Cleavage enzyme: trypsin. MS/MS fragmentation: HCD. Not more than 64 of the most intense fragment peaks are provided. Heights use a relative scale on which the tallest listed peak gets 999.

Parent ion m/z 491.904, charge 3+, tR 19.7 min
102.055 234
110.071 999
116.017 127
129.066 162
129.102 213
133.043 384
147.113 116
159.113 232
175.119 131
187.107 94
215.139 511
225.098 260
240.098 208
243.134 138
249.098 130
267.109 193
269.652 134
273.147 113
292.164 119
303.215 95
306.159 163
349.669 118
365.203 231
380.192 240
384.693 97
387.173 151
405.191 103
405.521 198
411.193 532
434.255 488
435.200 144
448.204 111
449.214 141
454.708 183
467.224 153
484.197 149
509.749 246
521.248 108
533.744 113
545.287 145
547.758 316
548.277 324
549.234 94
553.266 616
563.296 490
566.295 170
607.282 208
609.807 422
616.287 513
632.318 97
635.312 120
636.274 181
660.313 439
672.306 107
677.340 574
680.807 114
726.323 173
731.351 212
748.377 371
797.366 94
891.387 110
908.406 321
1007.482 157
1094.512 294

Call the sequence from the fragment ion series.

Neutral precursor mass: 1472.690 Da, from m/z 491.904 at charge 3+.

y series read C-terminus first; origin at water plus a proton (19.018):
y1 147.113: +128.095 = K
y2 303.215: +156.102 = R
y3 434.255: +131.040 = M
y4 563.296: +129.041 = E
y5 677.340: +114.044 = N
y6 748.377: +71.037 = A
y7 908.406: +160.029 = C(+57.02)
y8 1007.482: +99.076 = V
y9 1094.512: +87.030 = S
Last y -> MH+ (whole peptide): 379.19 = unidentified residues

Series: b; read from: N-terminus; start: a proton (1.007):
b2 243.134: +242.127 = perhaps E + L/I, or K + N (order unknown)
b3 380.192: +137.058 = H
b4 467.224: +87.032 = S
b5 566.295: +99.071 = V
b6 726.323: +160.028 = C(+57.02)
b7 797.366: +71.043 = A

From these steps alone: (242.127 Da)HSVC(cam)ANEMRK.

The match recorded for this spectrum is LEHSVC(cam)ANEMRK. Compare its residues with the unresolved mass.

Gap 242.127 -> LE (242.127)
Calculated mass 1472.686 Da; observed 1472.690 Da.

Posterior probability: 99%
Ion assignments:
110.07,immonium H
677.34,y5
411.19,y10³⁺
616.29,y10²⁺
215.14,a2
563.30,y4
434.26,y3
660.31,y5-NH3
133.04,immonium C(cam)
748.38,y6
548.28,b5-H2O
908.41,y7
547.76,y9²⁺
1094.51,y9
225.10,internal-HS
380.19,b3
102.06,immonium E
159.11,internal-SV-CO
129.10,y1-H2O
731.35,y6-NH3
607.28,y10-H2O²⁺
267.11,internal-EH
454.71,y7²⁺
726.32,b6
566.30,b5
1007.48,y8
467.22,b4
484.20,internal-HSVC(cam)
545.29,y4-H2O
449.21,b4-H2O
243.13,b2
249.10,internal-EH-H2O
147.11,y1
680.81,y11²⁺
273.15,y4-H2O²⁺
891.39,y7-NH3
303.22,y2
797.37,b7
187.11,internal-SV